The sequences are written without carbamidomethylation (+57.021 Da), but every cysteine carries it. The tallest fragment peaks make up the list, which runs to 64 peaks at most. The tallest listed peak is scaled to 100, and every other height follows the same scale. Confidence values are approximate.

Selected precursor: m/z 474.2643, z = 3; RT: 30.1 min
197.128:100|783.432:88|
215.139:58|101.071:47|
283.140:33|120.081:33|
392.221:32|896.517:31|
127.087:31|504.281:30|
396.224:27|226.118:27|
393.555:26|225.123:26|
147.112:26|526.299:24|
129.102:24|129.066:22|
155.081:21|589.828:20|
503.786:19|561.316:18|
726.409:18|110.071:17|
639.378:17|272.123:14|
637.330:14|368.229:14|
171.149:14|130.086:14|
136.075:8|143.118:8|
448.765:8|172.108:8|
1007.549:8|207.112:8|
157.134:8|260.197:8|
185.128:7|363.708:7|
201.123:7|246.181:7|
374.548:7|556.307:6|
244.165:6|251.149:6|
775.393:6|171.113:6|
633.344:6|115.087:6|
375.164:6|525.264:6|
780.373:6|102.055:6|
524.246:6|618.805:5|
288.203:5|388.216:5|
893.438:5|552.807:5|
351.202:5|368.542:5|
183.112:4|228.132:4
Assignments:
Q immonium	101.071
a1	102.055
H immonium	110.071
int(GP-CO)	127.087
y1-H2O	129.102
y1-NH3	130.086
int(IG-CO)	143.118
y1	147.112
int(GP)	155.081
int(IG)	171.113
int(SI-H2O)	183.112
int(SI)	201.123
a2	215.139
b2-H2O	225.123
int(PQ)	226.118
int(HI)	251.149
y2	260.197
int(GPQ)	283.140
y6++	363.708
y10+++	374.548
y7++	392.221
y11+++	393.555
int(IGPQ)	396.224
y8++	448.765
y9-H2O++	503.786
y9-NH3++	504.281
b5	525.264
y4	526.299
y10-NH3++	552.807
y10++	561.316
y11++	589.828
y5	639.378
y6	726.409
y7	783.432
y8	896.517
y9-NH3	1007.549
Peptide: EIGPQIGSIEHIK
Confidence: 0.99
Modified residues: none
Error: -0.8 ppm
Precursor neutral mass: 1419.771 Da
Order not shown by the fragments: E1-I2, P4-Q5, E10-H11

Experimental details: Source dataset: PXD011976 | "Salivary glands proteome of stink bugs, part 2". The sample is from Nezara viridula. The proteins were cleaved with trypsin. The instrument used was Q Exactive Plus.